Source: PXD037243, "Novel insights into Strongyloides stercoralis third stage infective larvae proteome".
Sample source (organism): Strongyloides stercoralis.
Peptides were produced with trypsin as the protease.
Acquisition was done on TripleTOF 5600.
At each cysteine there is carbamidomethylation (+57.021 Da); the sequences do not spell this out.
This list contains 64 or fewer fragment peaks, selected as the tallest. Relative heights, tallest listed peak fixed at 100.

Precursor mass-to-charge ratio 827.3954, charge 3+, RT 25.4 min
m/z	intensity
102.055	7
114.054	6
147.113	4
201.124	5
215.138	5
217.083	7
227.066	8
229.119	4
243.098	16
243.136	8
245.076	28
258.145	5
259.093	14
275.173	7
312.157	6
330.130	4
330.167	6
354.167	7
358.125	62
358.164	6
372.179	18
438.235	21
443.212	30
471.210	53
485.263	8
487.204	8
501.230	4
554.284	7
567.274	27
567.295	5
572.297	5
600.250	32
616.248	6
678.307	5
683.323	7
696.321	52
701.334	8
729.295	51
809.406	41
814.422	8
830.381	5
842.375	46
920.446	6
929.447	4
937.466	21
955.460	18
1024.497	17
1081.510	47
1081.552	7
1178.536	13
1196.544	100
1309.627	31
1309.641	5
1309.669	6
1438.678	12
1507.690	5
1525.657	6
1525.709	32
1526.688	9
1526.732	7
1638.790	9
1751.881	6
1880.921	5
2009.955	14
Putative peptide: [Acetyl]-AEDIEEILSEIDGSQIEEYQK
Est. probability: 0.99
Monoisotopic mass: 2479.1490 Da
Precursor mass error: +6.2 ppm
Backbone bonds with an ion: 20 of 20
Order taken from the database: none
Peak identities:
102.055	Imm-E
114.054	b1
147.113	y1
201.124	int LS
215.138	int IE-CO
217.083	int SE
227.066	int ED-H2O
229.119	int DI
243.098	b2
243.136	int IE
245.076	int ED
258.145	y2-NH3
259.093	int EE
275.173	y2
312.157	int LSE-H2O
330.130	a3
330.167	int LSE
354.167	int IEE-H2O
358.125	b3
358.164	int EDI
372.179	int IEE
438.235	y3
443.212	a4
471.210	b4
485.263	int IEEI
487.204	int EDIE
567.274	y4
600.250	b5
678.307	y5-H2O
696.321	y5
729.295	b6
809.406	y6
842.375	b7
920.446	y7-NH3
937.466	y7
955.460	b8
1024.497	y8
1081.510	y9
1178.536	y10-H2O
1196.544	y10
1309.627	y11
1438.678	y12
1507.690	y13-H2O
1525.709	y13
1638.790	y14
1751.881	y15
1880.921	y16
2009.955	y17